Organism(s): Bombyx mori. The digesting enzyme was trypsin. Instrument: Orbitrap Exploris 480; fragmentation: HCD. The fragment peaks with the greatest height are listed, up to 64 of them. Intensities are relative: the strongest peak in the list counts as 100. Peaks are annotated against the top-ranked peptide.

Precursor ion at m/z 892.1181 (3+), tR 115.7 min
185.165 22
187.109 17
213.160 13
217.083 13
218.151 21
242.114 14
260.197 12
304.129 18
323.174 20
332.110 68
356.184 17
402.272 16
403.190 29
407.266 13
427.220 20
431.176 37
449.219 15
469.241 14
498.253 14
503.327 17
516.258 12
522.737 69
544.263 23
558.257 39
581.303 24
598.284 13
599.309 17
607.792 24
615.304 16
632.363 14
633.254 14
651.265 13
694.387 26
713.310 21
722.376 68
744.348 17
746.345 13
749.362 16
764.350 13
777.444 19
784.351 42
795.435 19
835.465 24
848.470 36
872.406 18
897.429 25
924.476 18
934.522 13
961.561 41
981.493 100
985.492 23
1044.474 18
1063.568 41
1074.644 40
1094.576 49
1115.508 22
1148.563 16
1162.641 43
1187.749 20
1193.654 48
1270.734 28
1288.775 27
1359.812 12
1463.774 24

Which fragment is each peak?
217.083 → b2
218.151 → y2
332.110 → b3
402.272 → y4
431.176 → b4
503.327 → y5
544.263 → b5
615.304 → b6
632.363 → y6
744.348 → b7
795.435 → y7
872.406 → b8
924.476 → y8
981.493 → y9
985.492 → b9
1094.576 → y10
1148.563 → b10
1193.654 → y11

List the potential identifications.
TDDVLAEQLYM[+15.9949]SVVIGEYETAIAK (confidence 0.90)

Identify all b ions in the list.
b2, b3, b4, b5, b6, b7, b8, b9 and b10.

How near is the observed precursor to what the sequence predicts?
Calculated m/z: 892.1104; error: +8.6 ppm.